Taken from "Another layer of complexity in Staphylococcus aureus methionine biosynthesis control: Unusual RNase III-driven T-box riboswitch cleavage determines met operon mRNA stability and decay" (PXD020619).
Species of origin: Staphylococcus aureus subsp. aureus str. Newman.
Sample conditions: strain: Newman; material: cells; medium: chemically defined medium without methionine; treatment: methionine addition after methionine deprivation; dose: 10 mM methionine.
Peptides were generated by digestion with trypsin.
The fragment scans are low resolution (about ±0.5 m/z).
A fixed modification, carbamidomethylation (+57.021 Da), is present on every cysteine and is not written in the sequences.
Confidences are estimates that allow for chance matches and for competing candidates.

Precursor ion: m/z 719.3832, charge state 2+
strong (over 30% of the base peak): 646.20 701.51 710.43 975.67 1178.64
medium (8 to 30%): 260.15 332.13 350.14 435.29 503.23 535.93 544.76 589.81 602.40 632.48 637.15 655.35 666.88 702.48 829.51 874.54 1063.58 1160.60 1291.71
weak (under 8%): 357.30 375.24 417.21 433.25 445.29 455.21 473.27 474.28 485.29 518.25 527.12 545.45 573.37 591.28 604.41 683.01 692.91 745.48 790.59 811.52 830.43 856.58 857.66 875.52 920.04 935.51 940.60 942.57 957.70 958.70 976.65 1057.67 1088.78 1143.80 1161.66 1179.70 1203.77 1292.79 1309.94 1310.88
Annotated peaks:
| m/z | ion |
|---|---|
| 260.15 | y2 |
| 375.24 | y3 |
| 503.23 | y4 |
| 745.48 | y6 |
| 874.54 | y7 |
| 975.67 | y8 |
| 1088.78 | y9 |
| 544.76 | y9^2+ |
| 1203.77 | y10 |
| 602.40 | y10^2+ |
| 646.20 | y11^2+ |
| 350.14 | b3 |
| 935.51 | b8 |
| 1063.58 | b9 |
| 1178.64 | b10 |
| 589.81 | b10^2+ |
| 1291.71 | b11 |
| 357.30 | y3-18 |
| 485.29 | y4-18 |
| 856.58 | y7-18 |
| 957.70 | y8-18 |
| 535.93 | y9-18^2+ |
| 332.13 | b3-18 |
| 445.29 | b4-18 |
| 1160.60 | b10-18 |
| 435.29 | a4 |
| 710.43 | precursor-18^2+ |
| 875.52 | y7 isotope |
| 958.70 | y8-18 isotope |
| 976.65 | y8 isotope |
| 1179.70 | b10 isotope |
| 1292.79 | b11 isotope |
Shortlist:
#1 FSDITENKKDIK (0.99)
PTMs: none
Molecular formula: C63H104N16O22
Share of listed intensity explained: 68%
Backbone bonds with an ion: 10 of 11
From protein: Lipoprotein (NWMN_0782, A0A0H3K6X5)
Residues: 167-178
Order not shown by the fragments: N7-K8